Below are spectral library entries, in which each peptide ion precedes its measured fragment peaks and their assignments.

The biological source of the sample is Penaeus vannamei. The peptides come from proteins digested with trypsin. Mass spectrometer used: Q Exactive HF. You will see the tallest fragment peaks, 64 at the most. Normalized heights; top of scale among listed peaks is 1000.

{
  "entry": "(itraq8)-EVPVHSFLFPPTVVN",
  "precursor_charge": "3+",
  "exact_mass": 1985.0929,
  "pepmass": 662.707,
  "ms2": {"549.271": 1000,"1046.539": 785,"607.346": [764, "b8++"],"278.149": [685, "internal PPT-H2O"],"451.315": 685,"279.171": 661,"388.215": 614,"775.423": 586,"846.459": 577,"917.497": 534,"418.291": 530,"110.071": [501, "imm(H)"],"219.192": 497,"133.061": [486, "y1+"],"550.805": [445, "b7++"],"201.181": 430,"305.208": 395,"159.091": 384,"477.269": [372, "b6++"],"541.798": [370, "b7-H2O++"],"680.881": [350, "b9++"],"423.733": 342,"145.099": 334,"533.321": [323, "b2+"],"102.055": [318, "imm(E)"],"253.079": 308,"434.253": [301, "b1+"],"232.129": [276, "y2+"],"188.070": 270,"201.087": 263,"221.194": 260,"1360.750": [254, "b9+"],"159.104": 245,"667.371": 245,"203.183": 243,"132.102": 231,"143.101": 231,"296.160": [230, "internal PPT"],"141.093": 227,"645.384": 224,"548.289": 222,"147.110": 217,"468.265": [213, "b6-H2O++"],"331.673": 201,"395.230": [200, "internal PPTV"],"175.119": 200,"479.222": 197,"136.075": 184,"323.215": 183,"160.087": 177,"729.439": [163, "b4+"],"593.345": 162,"420.234": 160,"419.245": 156,"163.111": 156,"404.278": 150,"243.114": 147,"634.360": 146,"780.450": 143,"143.082": 140,"747.434": 136,"131.045": 131,"149.116": 130,"249.123": 129}
}
P(correct): 0.99

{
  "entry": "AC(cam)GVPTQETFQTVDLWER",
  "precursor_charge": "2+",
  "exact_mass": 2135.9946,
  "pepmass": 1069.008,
  "ms2": {"289.096": [1000, "b3+"],"198.087": 672,"232.074": [529, "b2+"],"603.324": [419, "y4+"],"360.169": [357, "a4+"],"1749.845": [352, "y14+"],"175.119": [228, "y1+"],"1294.643": [195, "y10+"],"918.467": [195, "y7+"],"718.351": [169, "y5+"],"1193.593": [165, "y9+"],"456.208": [159, "internal PTQE"],"451.315": 153,"1046.525": [144, "y8+"],"327.165": [142, "internal PTQ"],"309.155": [141, "internal PTQ-H2O"],"490.239": [134, "y3+"],"1423.682": [125, "y11+"],"110.071": 124,"215.048": 110,"201.182": 110,"388.163": [110, "b4+"],"171.112": [105, "internal PT-CO"],"203.183": 100,"817.419": [97, "y6+"],"204.080": [93, "a2+"],"253.079": 88,"317.128": [88, "internal C(cam)GV"],"304.161": [87, "y2+"],"219.193": 85,"199.108": [79, "internal PT"],"230.113": [78, "internal TQ"],"136.076": 73,"221.194": 70,"147.109": 70,"141.093": 68,"258.107": [64, "internal QE"],"289.130": 64,"420.238": 63,"141.066": 63,"101.071": [62, "imm(Q)"],"305.206": 62,"557.257": [61, "internal PTQET"],"1029.497": [57, "y8-NH3+"],"205.190": 57,"539.247": 55,"861.465": 55,"974.501": 54,"359.155": [51, "internal TQE"],"1551.744": [51, "y12+"],"145.099": 51,"323.216": 48,"1652.793": [47, "y13+"],"153.065": 47,"159.091": [46, "imm(W)"],"129.102": [46, "internal GV-CO"],"686.311": 45,"223.201": 45,"181.096": [44, "internal PT-H2O"],"157.097": [44, "internal GV"],"139.086": 43,"218.059": [42, "internal C(cam)G"],"240.098": [42, "internal QE-H2O"],"254.113": 41}
}
P(correct): 0.99

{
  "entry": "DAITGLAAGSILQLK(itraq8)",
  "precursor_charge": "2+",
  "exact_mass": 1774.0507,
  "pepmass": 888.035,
  "ms2": {"451.316": [1000, "y1+"],"201.182": 519,"1062.678": [507, "y7+"],"564.401": [488, "y2+"],"805.543": [487, "y4+"],"219.193": 448,"440.212": [390, "b5-H2O+"],"458.224": [387, "b5+"],"1133.716": [387, "y8+"],"145.099": 306,"1204.754": [290, "y9+"],"692.459": [280, "y3+"],"272.160": [256, "a3+"],"343.197": [243, "internal AITG"],"376.246": 229,"305.210": [208, "intact tag"],"327.130": 203,"175.119": 202,"300.154": [199, "b3+"],"642.345": [199, "b7+"],"571.310": [195, "b6+"],"187.072": [185, "b2+"],"675.433": [181, "y3-NH3+"],"511.246": 177,"401.205": [170, "b4+"],"553.300": [161, "b6-H2O+"],"253.079": 160,"143.101": 159,"215.140": [149, "internal IT"],"594.350": 149,"203.184": 149,"918.632": [148, "y5+"],"345.140": 148,"255.133": 137,"1005.661": [135, "y6+"],"529.261": 135,"136.076": 132,"242.149": [131, "internal LQ"],"163.111": 122,"159.076": [118, "a2+"],"110.072": 115,"457.245": 112,"430.228": [110, "a5+"],"523.312": 108,"624.334": [105, "b7-H2O+"],"323.218": 98,"387.185": 93,"221.194": 92,"357.177": 90,"543.309": [89, "a6+"],"325.187": 89,"570.328": 87,"383.194": [86, "b4-H2O+"],"713.381": [85, "b8+"],"141.093": 84,"368.219": 83,"147.110": 82,"412.221": 81,"582.290": 80,"600.299": 79,"418.294": 77,"757.415": 75,"160.088": 74,"587.358": 70}
}
P(correct): 0.99

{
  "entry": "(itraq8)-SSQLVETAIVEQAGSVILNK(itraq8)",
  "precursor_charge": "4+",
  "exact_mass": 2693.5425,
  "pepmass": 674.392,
  "ms2": {"451.314": [1000, "y1+"],"720.416": [572, "b4+"],"565.359": [570, "y2+"],"219.192": 541,"607.331": [431, "b3+"],"678.441": [414, "y3+"],"201.182": 412,"551.804": 358,"145.099": 324,"253.078": 320,"418.292": 305,"305.208": 301,"611.346": 274,"819.484": [259, "b5+"],"410.243": 247,"516.286": 233,"791.525": [229, "y4+"],"687.466": 217,"136.075": 213,"159.091": 195,"143.101": 186,"110.071": 186,"360.710": 180,"160.086": 180,"1120.617": [174, "b8+"],"574.386": 172,"221.193": 169,"229.117": 166,"147.110": 155,"175.119": 155,"948.516": [151, "b6+"],"102.055": [150, "imm(E)"],"203.184": 144,"517.360": 138,"250.122": 132,"163.097": 124,"637.373": 121,"453.190": 119,"1233.705": [114, "b9+"],"822.447": 110,"1034.633": [110, "y7+"],"101.071": [107, "imm(Q)"],"508.337": 103,"158.081": 102,"714.412": 102,"548.335": [99, "y2-NH3+"],"669.406": 97,"724.429": 96,"163.111": 94,"104.053": 94,"213.159": 92,"185.164": 92,"213.086": 92,"330.147": 91,"201.123": 91,"240.097": 91,"617.350": 90,"525.290": 89,"295.164": 87,"655.405": 87,"183.149": 87,"141.093": 85,"522.354": 82,"312.154": 82}
}
P(correct): 0.99

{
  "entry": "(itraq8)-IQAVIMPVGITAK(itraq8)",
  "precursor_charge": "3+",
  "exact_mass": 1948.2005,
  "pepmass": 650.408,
  "ms2": {"716.458": [1000, "b4+"],"451.315": [911, "y1+"],"829.543": [869, "b5+"],"617.390": [678, "b3+"],"623.403": [625, "y3+"],"253.079": 595,"960.584": [579, "b6+"],"219.192": 515,"418.294": [503, "b1+"],"169.133": [478, "internal PV-CO"],"522.353": [430, "y2+"],"201.182": 422,"254.149": [421, "internal PVG"],"104.053": [370, "imm(M)"],"309.198": 361,"358.733": 338,"793.512": [326, "y5+"],"136.076": 324,"145.099": 292,"305.208": 291,"989.630": [250, "y7+"],"197.128": [227, "internal PV"],"546.355": [217, "b2+"],"415.278": 158,"339.238": 144,"175.119": 143,"143.101": 140,"392.239": 140,"221.194": 134,"110.071": 133,"147.110": 124,"141.093": 119,"495.317": [119, "y7++"],"203.183": 101,"159.091": 97,"892.570": [96, "y6+"],"163.111": 95,"130.065": 94,"519.340": 91,"367.235": [87, "internal PVGI"],"322.187": 86,"223.200": 84,"715.458": 83,"218.972": 82,"229.154": 80,"736.480": [80, "y4+"],"688.467": [79, "a4+"],"149.116": 78,"171.112": [78, "internal AV"],"359.028": 77,"323.218": 75,"273.678": 75,"101.071": [73, "imm(Q)"],"328.169": [70, "internal MPV"],"143.110": 69,"828.536": 68,"215.138": [66, "internal IT"],"547.347": 66,"272.160": [66, "internal GIT"],"1213.705": [64, "b9+"],"102.055": 64,"620.355": 63,"374.227": 62,"201.123": 61}
}
P(correct): 0.99